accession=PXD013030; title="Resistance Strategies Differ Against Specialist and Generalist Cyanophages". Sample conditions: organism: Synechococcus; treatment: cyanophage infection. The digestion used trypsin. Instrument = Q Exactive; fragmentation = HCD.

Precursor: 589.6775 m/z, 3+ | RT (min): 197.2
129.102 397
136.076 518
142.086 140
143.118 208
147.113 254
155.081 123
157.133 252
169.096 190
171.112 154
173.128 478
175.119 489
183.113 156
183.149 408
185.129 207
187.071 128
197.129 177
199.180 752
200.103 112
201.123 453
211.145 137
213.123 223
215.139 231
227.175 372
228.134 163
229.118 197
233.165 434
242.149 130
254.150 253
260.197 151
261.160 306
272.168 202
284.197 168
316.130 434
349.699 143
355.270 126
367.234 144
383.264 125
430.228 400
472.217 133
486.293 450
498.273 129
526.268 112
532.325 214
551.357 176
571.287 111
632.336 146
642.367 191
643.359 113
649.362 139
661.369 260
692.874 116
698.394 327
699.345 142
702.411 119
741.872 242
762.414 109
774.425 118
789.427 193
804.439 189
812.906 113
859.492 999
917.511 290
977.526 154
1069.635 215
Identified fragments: y(1)-18 (129.10) | Imm-Y (136.08) | y(1) (147.11) | a(2) (199.18) | b(2) (227.18) | int GVP (254.15) | y(2) (260.20) | b(3) (284.20) | int PAM[+15.9949] (316.13) | a(4) (355.27) | int IGVP (367.23) | b(4) (383.26) | y(4) (486.29) | int PAM[+15.9949]PL (526.27) | b(6) (551.36) | y(5)-17 (632.34) | y(5) (649.36) | y(12)(2+) (692.87) | b(7) (698.39) | y(14)-17(2+) (762.41) | y(7) (859.49) | y(9) (1069.64)
Rank 1: LIGVPAM[+15.9949]PLPLYPELK
Estimated probability: 0.99
Modifications: oxidation on M7
Calculated monoisotopic mass: 1766.0052 Da
Error: +3.1 ppm
Matched intensity: 42%
Backbone bonds with an ion: 10 of 15
Order taken from the database: P5-A6, P8-L9, P10-L11, P13-E14